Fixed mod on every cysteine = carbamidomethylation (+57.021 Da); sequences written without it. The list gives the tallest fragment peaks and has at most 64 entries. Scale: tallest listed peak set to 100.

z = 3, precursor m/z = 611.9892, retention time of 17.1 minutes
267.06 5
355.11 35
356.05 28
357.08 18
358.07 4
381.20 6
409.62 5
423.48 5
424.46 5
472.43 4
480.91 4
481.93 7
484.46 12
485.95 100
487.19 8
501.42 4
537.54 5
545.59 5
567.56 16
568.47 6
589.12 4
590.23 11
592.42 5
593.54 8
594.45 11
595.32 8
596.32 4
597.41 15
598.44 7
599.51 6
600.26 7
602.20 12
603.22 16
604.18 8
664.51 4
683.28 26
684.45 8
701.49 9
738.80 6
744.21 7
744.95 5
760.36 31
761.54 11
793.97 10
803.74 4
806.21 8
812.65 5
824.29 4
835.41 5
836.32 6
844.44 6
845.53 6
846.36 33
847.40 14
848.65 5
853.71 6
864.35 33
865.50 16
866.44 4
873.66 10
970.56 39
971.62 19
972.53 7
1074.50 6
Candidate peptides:
1) HSEFISYPIYLHVTK, probability 99%
Mods: none | Molecular formula: C88H128N20O23 | Monoisotopic mass: 1832.9461 Da | Precursor mass error: -0.2 ppm | Matched intensity: 56% | Backbone bonds with an ion: 9 of 14 | Observed mass: 1832.946 Da | Order taken from the database: H1-F4, I5-S6, H12-V13
Fragment ions:
  484.46 y4
  597.41 y5
  760.36 y6
  873.66 y7
  970.56 y8
  485.95 y8++
  567.56 y9++
  501.42 b4
  701.49 b6
  864.35 b7
  1074.50 b9
  793.97 b13++
  844.44 b14++
  683.28 b6-H2O
  846.36 b7-H2O
  598.44 y5 13C
  684.45 b6-H2O 13C
  761.54 y6 13C
  847.40 b7-H2O 13C
  865.50 b7 13C
  971.62 y8 13C

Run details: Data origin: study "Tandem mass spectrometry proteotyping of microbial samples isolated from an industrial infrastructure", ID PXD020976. The proteins underwent trypsin digestion. Measurements were performed with LTQ Orbitrap as the instrument. Fragments were measured at unit resolution, so match them within 0.5 m/z.